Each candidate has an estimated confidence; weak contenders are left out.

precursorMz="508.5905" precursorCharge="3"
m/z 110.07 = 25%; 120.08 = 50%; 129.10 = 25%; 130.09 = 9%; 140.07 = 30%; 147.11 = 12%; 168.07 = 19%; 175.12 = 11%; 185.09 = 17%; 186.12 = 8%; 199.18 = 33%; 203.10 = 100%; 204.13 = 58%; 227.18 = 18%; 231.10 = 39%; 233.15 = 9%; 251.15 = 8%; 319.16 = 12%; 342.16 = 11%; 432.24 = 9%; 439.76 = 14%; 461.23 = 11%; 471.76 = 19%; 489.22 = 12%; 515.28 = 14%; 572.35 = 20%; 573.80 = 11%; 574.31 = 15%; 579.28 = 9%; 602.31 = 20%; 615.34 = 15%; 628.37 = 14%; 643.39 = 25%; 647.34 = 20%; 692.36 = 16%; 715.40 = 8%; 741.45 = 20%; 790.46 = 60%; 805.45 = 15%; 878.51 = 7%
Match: TQ[Deamidated]FGFHLIM[Oxidation]LDGK
Confidence: 98%
Modifications: deamidation on Q2 and oxidation on M9; Elemental formula: C70H106N16O20S; Monoisotopic mass: 1522.7490 Da; Mass error: +0.4 ppm; Explained intensity: 71%; Measured neutral mass: 1522.750 Da
Fragment annotation: 110.07 -> Imm-H, 120.08 -> Imm-F, 129.10 -> y(1)-H2O+, 130.09 -> y(1)-NH3+, 147.11 -> y(1)+, 186.12 -> y(2)-H2O+, 199.18 -> int LI-CO, 203.10 -> a(2)+, 204.13 -> y(2)+, 227.18 -> int LI, 231.10 -> b(2)+, 251.15 -> int HL, 319.16 -> y(3)+, 342.16 -> int GFH, 432.24 -> y(4)+, 439.76 -> y(8)-CH4SO++, 471.76 -> y(8)++, 489.22 -> int FGFH, 515.28 -> y(5)-CH4SO+, 573.80 -> y(10)++, 579.28 -> y(5)+, 615.34 -> y(11)-CH4SO++, 628.37 -> y(6)-CH4SO+, 647.34 -> y(11)++, 692.36 -> y(6)+, 741.45 -> y(7)-CH4SO+, 805.45 -> y(7)+, 878.51 -> y(8)-CH4SO+

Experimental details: Sample conditions: organism: microbial mat metagenome (Epsilon- and Gammaproteobacteria); material: filamentous microbial biofilm; setting: shallow-water marine gas vent, about 3 m depth; extract: total protein, Laemmli buffer and urea, in-gel trypsin digest; method: label-free nanoLC-MS/MS, C18, Q Exactive HF, data-dependent acquisition. The digest was prepared with trypsin.